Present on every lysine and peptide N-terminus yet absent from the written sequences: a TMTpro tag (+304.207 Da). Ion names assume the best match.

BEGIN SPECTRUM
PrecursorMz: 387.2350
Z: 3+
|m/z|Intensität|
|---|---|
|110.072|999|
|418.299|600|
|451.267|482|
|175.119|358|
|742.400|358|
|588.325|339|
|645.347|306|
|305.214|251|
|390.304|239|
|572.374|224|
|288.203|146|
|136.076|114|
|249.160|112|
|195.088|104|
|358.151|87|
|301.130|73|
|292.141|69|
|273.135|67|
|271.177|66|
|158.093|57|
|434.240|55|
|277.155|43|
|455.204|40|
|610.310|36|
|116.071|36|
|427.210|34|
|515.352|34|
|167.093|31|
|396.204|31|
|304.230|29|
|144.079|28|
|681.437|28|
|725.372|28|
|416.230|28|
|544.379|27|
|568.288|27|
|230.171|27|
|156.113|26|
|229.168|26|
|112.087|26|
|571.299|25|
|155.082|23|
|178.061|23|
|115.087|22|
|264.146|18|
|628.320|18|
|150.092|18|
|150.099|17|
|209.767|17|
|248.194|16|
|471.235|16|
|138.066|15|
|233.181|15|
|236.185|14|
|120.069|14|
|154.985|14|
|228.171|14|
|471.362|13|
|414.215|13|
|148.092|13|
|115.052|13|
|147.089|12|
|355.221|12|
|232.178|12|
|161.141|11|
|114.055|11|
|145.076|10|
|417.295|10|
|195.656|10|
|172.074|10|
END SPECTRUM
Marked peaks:
| m/z | ion |
|---|---|
| 175.119 | y1 |
| 288.203 | y2 |
| 451.267 | y3 |
| 588.325 | y4 |
| 645.347 | y5 |
| 742.400 | y6 |
| 418.299 | b1 |
| 515.352 | b2 |
| 572.374 | b3 |
| 355.221 | b4++ |
| 158.093 | y1-NH3 |
| 271.177 | y2-NH3 |
| 434.240 | y3-NH3 |
| 571.299 | y4-NH3 |
| 628.320 | y5-NH3 |
| 725.372 | y6-NH3 |
| 390.304 | a1 |
| 544.379 | a3 |
| 155.082 | internal PG |
| 167.093 | internal GH-CO |
| 195.088 | internal GH |
| 249.160 | internal YL-CO |
| 273.135 | internal HY-CO |
| 277.155 | internal YL |
| 292.141 | internal PGH |
| 301.130 | internal HY |
| 358.151 | internal GHY |
| 414.215 | internal HYL |
| 455.204 | internal PGHY |
| 471.235 | internal GHYL |
| 568.288 | internal PGHYL |
| 110.072 | immonium H |
| 112.087 | immonium R-NH3 |
| 136.076 | immonium Y |
| 305.214 | cleaved tag |
Possible identities:
1) LPGHYLR - confident, 99%
Mods: only the fixed ones
Chemical formula: C48[13C]7H87N13[15N]2O12
Calculated mass: 1158.6834 Da
Matched intensity: 89%
Source protein: Large ribosomal subunit protein bL28m (MRPL28, Q13084)
Protein positions: 24-30
Species: Homo sapiens
Measured neutral mass: 1158.683 Da
Order taken from the database: none

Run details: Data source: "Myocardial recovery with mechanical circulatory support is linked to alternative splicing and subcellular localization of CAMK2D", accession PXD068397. The sample derives from Homo sapiens. The protein sample was treated with trypsin for digestion. Instrument of acquisition: Q Exactive HF-X. Where isotope peaks gave a fragment's charge, it was converted to its singly charged m/z.